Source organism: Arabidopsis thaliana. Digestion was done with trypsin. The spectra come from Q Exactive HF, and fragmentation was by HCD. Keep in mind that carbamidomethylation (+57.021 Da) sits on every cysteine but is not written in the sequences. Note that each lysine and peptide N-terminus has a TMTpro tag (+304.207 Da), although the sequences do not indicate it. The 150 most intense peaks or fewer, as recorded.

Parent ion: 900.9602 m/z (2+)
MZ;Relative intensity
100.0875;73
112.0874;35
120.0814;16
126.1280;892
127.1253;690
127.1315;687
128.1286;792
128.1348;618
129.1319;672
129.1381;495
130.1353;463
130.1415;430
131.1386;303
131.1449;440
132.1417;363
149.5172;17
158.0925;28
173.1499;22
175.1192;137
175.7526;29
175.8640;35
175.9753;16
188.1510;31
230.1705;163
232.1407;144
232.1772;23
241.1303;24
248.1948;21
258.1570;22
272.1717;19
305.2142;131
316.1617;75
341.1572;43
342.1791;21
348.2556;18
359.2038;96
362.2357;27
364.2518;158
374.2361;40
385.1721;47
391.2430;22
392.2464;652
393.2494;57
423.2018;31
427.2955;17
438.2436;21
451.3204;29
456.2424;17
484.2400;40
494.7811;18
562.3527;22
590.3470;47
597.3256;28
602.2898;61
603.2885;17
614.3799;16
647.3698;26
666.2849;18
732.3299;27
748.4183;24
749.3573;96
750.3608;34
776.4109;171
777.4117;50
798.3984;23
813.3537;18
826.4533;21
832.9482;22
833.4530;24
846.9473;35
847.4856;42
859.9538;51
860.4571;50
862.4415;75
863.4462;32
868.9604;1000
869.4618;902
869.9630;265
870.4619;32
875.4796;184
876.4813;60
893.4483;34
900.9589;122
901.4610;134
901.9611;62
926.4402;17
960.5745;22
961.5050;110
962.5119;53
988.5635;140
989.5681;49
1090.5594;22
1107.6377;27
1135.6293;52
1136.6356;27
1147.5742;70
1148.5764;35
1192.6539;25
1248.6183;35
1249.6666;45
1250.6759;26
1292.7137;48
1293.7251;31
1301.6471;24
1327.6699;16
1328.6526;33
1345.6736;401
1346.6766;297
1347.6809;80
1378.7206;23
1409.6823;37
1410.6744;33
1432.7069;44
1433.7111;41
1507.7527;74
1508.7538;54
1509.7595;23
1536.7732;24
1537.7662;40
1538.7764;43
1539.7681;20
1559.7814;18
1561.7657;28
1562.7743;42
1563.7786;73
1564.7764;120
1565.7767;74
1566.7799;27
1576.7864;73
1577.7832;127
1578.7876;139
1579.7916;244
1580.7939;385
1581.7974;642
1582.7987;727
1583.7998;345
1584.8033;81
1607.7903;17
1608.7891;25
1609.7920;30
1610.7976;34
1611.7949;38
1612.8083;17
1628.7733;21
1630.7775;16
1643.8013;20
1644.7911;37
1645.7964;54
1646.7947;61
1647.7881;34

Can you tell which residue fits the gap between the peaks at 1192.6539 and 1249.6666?
The difference is 57.0127, which corresponds to glycine (G), residue mass 57.0215.

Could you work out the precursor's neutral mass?
Evaluating 2 × (m/z − 1.00728) gives 1799.906 Da.

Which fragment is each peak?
{"175.12": "y1 +R", "423.20": "y3 +TM(ox)", "666.28": "y6 +GGE", "813.35": "y7 +F", "926.44": "y8 +I", "1409.68": "y13", "392.25": "b1 +S", "590.35": "b3 +PT", "647.37": "b4 +G", "776.41": "b5 +E", "875.48": "b6 +V", "988.56": "b7 +I", "1135.63": "b8 +F", "1192.65": "b9 +G", "1249.67": "b10 +G", "1378.72": "b11 +E", "158.09": "y1-NH3", "258.16": "y2-CH4SO", "359.20": "y3-CH4SO", "602.29": "y6-CH4SO", "749.36": "y7-CH4SO", "862.44": "y8-CH4SO", "961.51": "y9-CH4SO", "1090.56": "y10-CH4SO", "1147.57": "y11-CH4SO", "1248.62": "y12-CH4SO", "1345.67": "y13-CH4SO", "1608.79": "b13-H2O", "364.25": "a1", "562.35": "a3", "748.42": "a5", "847.49": "a6", "960.57": "a7", "1107.64": "a8", "868.96": "parent-CH4SO^2+", "900.96": "parent^2+", "385.17": "int(PTGE)", "484.24": "int(PTGEV)", "597.33": "int(PTGEVI)", "112.09": "Imm-R-NH3", "120.08": "Imm-F", "305.21": "tag ion", "126.13": "reporter", "127.13": "reporter", "127.13": "reporter", "128.13": "reporter", "128.13": "reporter", "129.13": "reporter", "129.14": "reporter", "130.14": "reporter", "130.14": "reporter", "131.14": "reporter", "131.14": "reporter", "132.14": "reporter", "393.25": "b1 iso1", "603.29": "y6-CH4SO iso1", "750.36": "y7-CH4SO iso1", "777.41": "b5 iso1", "863.45": "y8-CH4SO iso1", "869.46": "parent-CH4SO^2+ iso1", "869.96": "parent-CH4SO^2+ iso2", "870.46": "parent-CH4SO^2+ iso3", "876.48": "b6 iso1", "901.46": "parent^2+ iso1", "901.96": "parent^2+ iso2", "962.51": "y9-CH4SO iso1", "989.57": "b7 iso1", "1136.64": "b8 iso1", "1148.58": "y11-CH4SO iso1", "1250.68": "b10 iso1", "1346.68": "y13-CH4SO iso1", "1347.68": "y13-CH4SO iso2", "1410.67": "y13 iso1", "1609.79": "b13-H2O iso1", "1610.80": "b13-H2O iso2", "1611.79": "b13-H2O iso3"}

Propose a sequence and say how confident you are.
- SPTGEVIFGGETM(ox)R (0.99)

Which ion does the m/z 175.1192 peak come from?
m/z 175.1192 is labelled y1, which refers to the last residue (R), charge 1+.

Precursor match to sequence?
From the calculated m/z, 900.9597, an error of +0.6 ppm follows.

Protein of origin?
Photosystem II CP43 reaction center protein (psbC, P56778), residues 344 to 357.